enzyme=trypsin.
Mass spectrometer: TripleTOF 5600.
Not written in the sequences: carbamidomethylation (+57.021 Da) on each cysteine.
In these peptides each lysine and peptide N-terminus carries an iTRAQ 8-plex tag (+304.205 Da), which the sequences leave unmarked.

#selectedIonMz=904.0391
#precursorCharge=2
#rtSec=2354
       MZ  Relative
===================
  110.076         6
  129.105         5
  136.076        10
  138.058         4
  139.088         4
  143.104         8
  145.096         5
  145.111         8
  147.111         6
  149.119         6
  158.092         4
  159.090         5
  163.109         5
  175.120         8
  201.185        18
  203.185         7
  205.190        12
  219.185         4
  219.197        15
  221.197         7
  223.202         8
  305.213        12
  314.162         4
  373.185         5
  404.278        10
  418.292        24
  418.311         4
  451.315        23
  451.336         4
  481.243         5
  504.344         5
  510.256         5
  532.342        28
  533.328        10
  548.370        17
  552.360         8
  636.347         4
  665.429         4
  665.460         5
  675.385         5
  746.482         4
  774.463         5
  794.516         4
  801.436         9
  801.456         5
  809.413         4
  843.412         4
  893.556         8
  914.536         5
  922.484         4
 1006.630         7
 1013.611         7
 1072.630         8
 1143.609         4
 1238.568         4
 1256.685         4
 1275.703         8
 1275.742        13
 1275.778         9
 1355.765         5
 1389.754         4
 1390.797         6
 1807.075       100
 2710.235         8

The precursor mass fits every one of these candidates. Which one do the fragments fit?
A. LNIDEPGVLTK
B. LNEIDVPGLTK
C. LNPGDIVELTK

Option C, LNPGDIVELTK. Matched b and y fragment ions: 6 for A, 7 for B and 11 for C.

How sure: near certain, 99%
Fragment assignments:
y1 451.315
y2 552.360
y3 665.460
y5 893.556
y6 1006.630
y9 1275.742
b1 418.292
b2 532.342
b5 801.436
b6 914.536
b7 1013.611
a2 504.344
p 1807.075
whole tag 305.213